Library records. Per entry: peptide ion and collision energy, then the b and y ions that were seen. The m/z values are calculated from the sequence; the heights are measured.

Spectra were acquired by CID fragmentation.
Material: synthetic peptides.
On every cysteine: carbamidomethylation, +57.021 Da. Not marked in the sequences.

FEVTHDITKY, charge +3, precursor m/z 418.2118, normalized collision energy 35
182.081/0.150 = y1
277.118/0.290 = b2
307.650/0.040 = b5++
310.176/0.020 = y2
365.164/0.040 = b6++
376.187/0.020 = b3
388.701/0.110 = y6++
411.224/0.030 = y3
439.224/0.170 = y7++
488.759/1.000 = y8++
524.308/0.050 = y4
536.277/0.190 = b9++
553.280/0.470 = y9++
639.335/0.050 = y5
776.394/0.020 = y6

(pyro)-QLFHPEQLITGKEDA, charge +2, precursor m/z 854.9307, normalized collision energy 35
334.124/0.020 = y3
367.190/0.020 = y7++
372.192/0.040 = b3
423.732/0.010 = y8++
432.206/0.010 = b7++
462.219/0.090 = y4
487.761/0.020 = y9++
488.748/0.010 = b8++
509.251/0.410 = b4
519.241/0.120 = y5
545.290/0.020 = b9++
552.283/0.010 = y10++
595.814/0.050 = b10++
600.809/0.050 = y11++
606.303/0.010 = b5
620.289/0.350 = y6
624.325/0.040 = b11++
669.338/0.190 = y12++
688.372/0.040 = b12++
733.373/0.180 = y7
735.346/0.160 = b6
742.873/0.150 = y13++
752.893/0.510 = b13++
799.415/0.130 = y14++
810.407/1.000 = b14++
846.457/0.570 = y8
863.405/0.080 = b7
974.515/0.030 = y9
976.489/0.260 = b8
1089.573/0.740 = b9
1103.558/0.030 = y10
1190.620/0.200 = b10
1200.611/0.680 = y11
1247.642/0.130 = b11
1337.670/0.030 = y12
1375.737/0.040 = b12

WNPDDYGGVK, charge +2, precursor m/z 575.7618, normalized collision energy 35
301.130/0.250 = b2
360.224/0.010 = y4
425.701/0.080 = y8++
482.722/0.020 = y9++
523.287/0.040 = y5
628.236/0.020 = b5
638.314/0.010 = y6
753.341/0.020 = y7
850.394/1.000 = y8
964.437/0.020 = y9

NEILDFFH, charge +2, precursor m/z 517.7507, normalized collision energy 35
244.093/0.450 = b2
303.145/0.040 = y2
339.666/0.030 = y5++
357.177/0.660 = b3
396.208/0.010 = y6++
450.214/0.090 = y3
460.729/0.110 = y7++
470.261/0.160 = b4
565.241/0.340 = y4
585.288/0.040 = b5
678.325/1.000 = y5
732.356/0.010 = b6
791.409/0.900 = y6
920.451/0.150 = y7

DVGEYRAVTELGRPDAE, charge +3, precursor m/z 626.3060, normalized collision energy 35
215.103/0.050 = b2
272.124/0.020 = b3
379.196/0.030 = y7++
396.188/0.010 = b7++
401.167/0.030 = b4
431.177/0.290 = y4
443.717/0.020 = y8++
445.722/0.090 = b8++
494.241/0.090 = y9++
496.246/0.090 = b9++
543.775/0.040 = y10++
560.767/0.420 = b10++
564.230/0.020 = b5
579.293/0.010 = y11++
587.278/0.100 = y5
617.309/0.430 = b11++
644.300/0.870 = y6
645.820/0.300 = b12++
657.344/0.040 = y12++
720.331/0.020 = b6
723.870/0.820 = b13++
738.876/0.160 = y13++
757.384/0.140 = y7
791.368/0.040 = b7
803.397/0.020 = y14++
829.910/0.040 = b15++
831.908/1.000 = y15++
865.429/0.430 = b16++
886.427/0.060 = y8
890.437/0.120 = b8
987.474/0.100 = y9
991.484/0.030 = b9
1120.527/0.100 = b10

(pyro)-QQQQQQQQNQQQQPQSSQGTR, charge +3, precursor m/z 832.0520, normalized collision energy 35
276.167/0.030 = y2
333.188/0.120 = y3
368.156/0.150 = b3
382.188/0.020 = y7++
430.715/0.410 = y8++
461.247/0.090 = y4
494.744/0.110 = y9++
496.215/0.090 = b4
548.279/0.120 = y5
558.773/0.060 = y10++
622.803/0.220 = y11++
624.274/0.280 = b5
635.311/0.370 = y6
686.832/0.130 = y12++
743.853/0.300 = y13++
752.332/0.310 = b6
763.369/0.080 = y7
807.883/0.420 = y14++
860.422/1.000 = y8
871.912/0.230 = y15++
880.391/0.170 = b7
935.941/0.210 = y16++
988.481/0.280 = y9
999.970/0.170 = y17++
1008.449/0.240 = b8
1064.000/0.120 = y18++
1116.539/0.060 = y10
1122.492/0.070 = b9
1128.029/0.010 = y19++
1250.551/0.140 = b10
1372.656/0.020 = y12
1378.609/0.110 = b11
1506.668/0.120 = b12
1634.727/0.170 = b13

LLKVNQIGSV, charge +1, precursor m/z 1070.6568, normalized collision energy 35
355.270/0.020 = b3
454.339/0.070 = b4
503.282/0.020 = y5
568.382/0.110 = b5
617.325/0.090 = y6
696.440/0.300 = b6
716.394/0.050 = y7
809.524/1.000 = b7
844.489/0.380 = y8
866.546/0.280 = b8
953.578/0.580 = b9
957.573/0.030 = y9

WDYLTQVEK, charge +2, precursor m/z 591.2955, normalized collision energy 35
276.155/0.090 = y2
302.114/0.330 = b2
375.224/0.130 = y3
440.742/0.010 = y7++
465.177/0.260 = b3
503.282/0.170 = y4
578.261/0.140 = b4
604.330/0.600 = y5
679.309/0.040 = b5
717.414/0.500 = y6
807.367/0.030 = b6
880.477/1.000 = y7
906.436/0.040 = b7
995.504/0.170 = y8
1035.478/0.070 = b8

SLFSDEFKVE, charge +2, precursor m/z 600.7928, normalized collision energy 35
201.123/0.202 = b2
247.129/0.303 = y2
348.192/0.202 = b3
375.224/0.323 = y3
383.685/0.010 = y6++
427.201/0.020 = y7++
435.224/0.091 = b4
477.732/0.111 = b8++
500.735/1.000 = y8++
522.292/0.263 = y4
527.266/0.313 = b9++
550.251/0.162 = b5
557.277/0.141 = y9++
651.335/0.162 = y5
679.293/0.141 = b6
766.362/0.273 = y6
826.362/0.313 = b7
853.394/0.596 = y7
954.457/0.495 = b8
1000.462/0.737 = y8
1053.525/0.808 = b9

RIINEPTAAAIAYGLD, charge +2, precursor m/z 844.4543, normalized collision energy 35
304.150/0.020 = y3
383.277/0.030 = b3
467.214/0.180 = y4
483.772/0.030 = b9++
497.319/0.030 = b4
519.291/0.130 = b10++
538.251/0.190 = y5
575.833/0.190 = b11++
611.351/0.380 = b12++
626.362/0.150 = b5
651.335/0.110 = y6
692.883/0.310 = b13++
721.394/1.000 = b14++
722.372/0.120 = y7
723.415/0.030 = b6
777.936/0.440 = b15++
793.409/0.060 = y8
824.462/0.050 = b7
864.446/0.020 = y9
895.500/0.120 = b8
965.494/0.010 = y10
966.537/0.210 = b9
1037.574/0.250 = b10
1062.547/0.100 = y11
1150.658/0.640 = b11
1191.589/0.020 = y12
1221.695/0.490 = b12
1305.632/0.030 = y13
1384.758/0.120 = b13
1441.780/0.040 = b14